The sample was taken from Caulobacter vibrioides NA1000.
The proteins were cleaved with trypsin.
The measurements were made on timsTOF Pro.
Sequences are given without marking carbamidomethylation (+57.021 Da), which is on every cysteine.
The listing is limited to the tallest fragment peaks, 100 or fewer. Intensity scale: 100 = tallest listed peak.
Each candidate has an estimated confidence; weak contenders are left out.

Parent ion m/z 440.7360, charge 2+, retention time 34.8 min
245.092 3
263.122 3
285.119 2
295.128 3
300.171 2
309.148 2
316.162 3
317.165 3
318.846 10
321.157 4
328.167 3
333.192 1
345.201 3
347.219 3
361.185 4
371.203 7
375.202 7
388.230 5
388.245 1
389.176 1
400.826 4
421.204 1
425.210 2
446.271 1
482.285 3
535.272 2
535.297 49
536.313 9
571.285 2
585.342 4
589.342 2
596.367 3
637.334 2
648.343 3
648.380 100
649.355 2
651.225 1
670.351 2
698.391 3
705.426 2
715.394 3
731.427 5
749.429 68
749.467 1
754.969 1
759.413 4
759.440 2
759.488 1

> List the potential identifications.
MTIFNVR [high]

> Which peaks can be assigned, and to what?
388.230 = y3, 535.297 = y4, 648.380 = y5, 749.429 = y6, 371.203 = y3-NH3, 731.427 = y6-H2O, 328.167 = b3-H2O, 361.185 = int FNV, 375.202 = int IFN

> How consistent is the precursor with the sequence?
Referenced to the computed m/z of 440.7391, the error is -7.0 ppm.

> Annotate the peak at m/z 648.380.
m/z 648.380 is assigned as y5, that is, the last 5 residues (IFNVR), charge 1+.